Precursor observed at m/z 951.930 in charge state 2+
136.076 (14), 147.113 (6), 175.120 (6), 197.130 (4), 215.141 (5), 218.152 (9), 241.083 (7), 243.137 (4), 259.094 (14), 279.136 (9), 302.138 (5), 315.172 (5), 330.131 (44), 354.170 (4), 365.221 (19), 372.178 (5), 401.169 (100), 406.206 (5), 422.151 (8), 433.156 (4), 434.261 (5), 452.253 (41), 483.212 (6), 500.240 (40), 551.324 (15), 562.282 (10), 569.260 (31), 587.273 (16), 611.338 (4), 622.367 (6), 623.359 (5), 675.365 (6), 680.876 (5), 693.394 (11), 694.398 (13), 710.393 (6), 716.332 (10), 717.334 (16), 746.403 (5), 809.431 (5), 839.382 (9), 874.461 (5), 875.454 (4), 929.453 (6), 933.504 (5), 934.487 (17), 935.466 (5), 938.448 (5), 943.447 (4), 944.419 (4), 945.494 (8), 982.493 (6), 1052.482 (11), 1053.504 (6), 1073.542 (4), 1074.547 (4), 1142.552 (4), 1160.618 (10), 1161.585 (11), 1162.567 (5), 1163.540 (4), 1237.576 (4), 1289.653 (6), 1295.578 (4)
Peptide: EEYMLNNAVGSC(+57.02)QKPY
ID confidence: 75%
Lower-ranked matches: none of these (25%)
Neutral mass: 1901.845 Da
What each peak is: 136.076 is imm Y | 241.083 is b(2)-H2O | 259.094 is b(2) | 279.136 is y(2) | 839.382 is y(7) | 938.448 is y(8) | 1237.576 is y(11)

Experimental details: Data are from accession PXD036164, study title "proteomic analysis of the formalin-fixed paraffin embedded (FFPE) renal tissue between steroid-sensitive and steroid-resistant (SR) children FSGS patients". Organism: Homo sapiens. Experimental condition: material: kidney biopsy, formalin-fixed paraffin-embedded; clinical group: focal segmental glomerulosclerosis (children). Proteolysis was carried out with trypsin. Run on Q Exactive HF, fragmented with HCD.